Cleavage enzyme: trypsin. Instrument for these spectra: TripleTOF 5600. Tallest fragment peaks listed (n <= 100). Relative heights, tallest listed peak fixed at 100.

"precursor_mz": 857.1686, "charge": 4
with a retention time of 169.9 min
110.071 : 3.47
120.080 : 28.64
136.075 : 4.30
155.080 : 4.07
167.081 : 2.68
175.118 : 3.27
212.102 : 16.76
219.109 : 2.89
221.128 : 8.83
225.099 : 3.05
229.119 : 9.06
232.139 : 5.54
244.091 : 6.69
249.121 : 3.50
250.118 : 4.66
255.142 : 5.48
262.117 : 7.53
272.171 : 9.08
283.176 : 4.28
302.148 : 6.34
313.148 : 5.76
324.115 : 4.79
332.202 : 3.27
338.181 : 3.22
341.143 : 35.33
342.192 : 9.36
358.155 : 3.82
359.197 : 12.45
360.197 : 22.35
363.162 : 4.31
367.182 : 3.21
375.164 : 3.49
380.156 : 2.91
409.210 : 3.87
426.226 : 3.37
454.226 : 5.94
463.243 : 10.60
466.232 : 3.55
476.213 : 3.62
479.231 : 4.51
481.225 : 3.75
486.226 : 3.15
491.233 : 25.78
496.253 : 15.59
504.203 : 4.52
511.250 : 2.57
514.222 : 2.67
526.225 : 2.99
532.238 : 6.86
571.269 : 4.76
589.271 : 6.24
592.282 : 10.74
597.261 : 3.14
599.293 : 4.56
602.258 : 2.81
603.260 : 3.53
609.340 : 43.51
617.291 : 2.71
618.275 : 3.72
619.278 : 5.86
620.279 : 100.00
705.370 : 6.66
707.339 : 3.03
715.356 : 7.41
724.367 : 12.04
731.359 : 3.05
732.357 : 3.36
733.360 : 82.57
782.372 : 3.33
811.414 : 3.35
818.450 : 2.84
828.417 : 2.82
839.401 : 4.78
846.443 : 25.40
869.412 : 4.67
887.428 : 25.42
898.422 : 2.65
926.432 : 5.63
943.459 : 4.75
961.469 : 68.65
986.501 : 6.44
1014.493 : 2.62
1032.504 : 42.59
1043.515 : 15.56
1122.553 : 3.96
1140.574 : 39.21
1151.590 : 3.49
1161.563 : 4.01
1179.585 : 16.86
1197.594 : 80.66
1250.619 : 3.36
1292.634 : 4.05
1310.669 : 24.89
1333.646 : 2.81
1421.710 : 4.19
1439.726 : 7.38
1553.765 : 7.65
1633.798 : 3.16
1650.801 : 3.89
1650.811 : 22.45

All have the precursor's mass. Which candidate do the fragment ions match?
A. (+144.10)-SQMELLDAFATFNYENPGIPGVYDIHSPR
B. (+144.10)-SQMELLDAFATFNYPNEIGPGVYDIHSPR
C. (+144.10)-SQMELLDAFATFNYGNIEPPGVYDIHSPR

Select B ((+144.10)-SQMELLDAFATFNYPNEIGPGVYDIHSPR). Matched fragment ions of the b and y series: 24 for A, 27 for B and 23 for C.

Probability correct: 99%
Annotation: 110.071: immonium H, 120.080: immonium F, 136.075: immonium Y, 155.080: int GP, 175.118: y1, 212.102: int PN, 219.109: int AF, 221.128: int TF-CO, 232.139: b1, 244.091: int NE, 249.121: int TF, 255.142: y2-NH3, 262.117: int FN, 272.171: y2, 332.202: a2, 338.181: int IHS, 341.143: int PNE, 342.192: b2-H2O, 359.197: y3, 360.197: b2, 363.162: int TFN, 375.164: int NYP, 454.226: int PNEI, 463.243: a3, 479.231: y4-NH3, 491.233: b3, 496.253: y4, 504.203: int YPNE, 511.250: int PNEIG, 526.225: int TFNY, 532.238: int PGVYD, 592.282: a4, 599.293: y11^2+, 602.258: b4-H2O, 603.260: b4-NH3, 609.340: y5, 620.279: b4, 705.370: a5, 707.339: y6-NH3, 715.356: b5-H2O, 724.367: y6, 733.360: b5, 818.450: a6, 828.417: b6-H2O, 846.443: b6, 869.412: y7-H2O, 887.428: y7, 898.422: y24^3+, 943.459: b7-H2O, 961.469: b7, 986.501: y8, 1014.493: b8-H2O, 1032.504: b8, 1043.515: y9, 1122.553: y10-H2O, 1140.574: y10, 1161.563: b9-H2O, 1179.585: b9, 1197.594: y11, 1250.619: b10, 1310.669: y12, 1333.646: b11-H2O, 1421.710: y13-H2O, 1439.726: y13, 1553.765: y14, 1633.798: y15-NH3, 1650.811: y15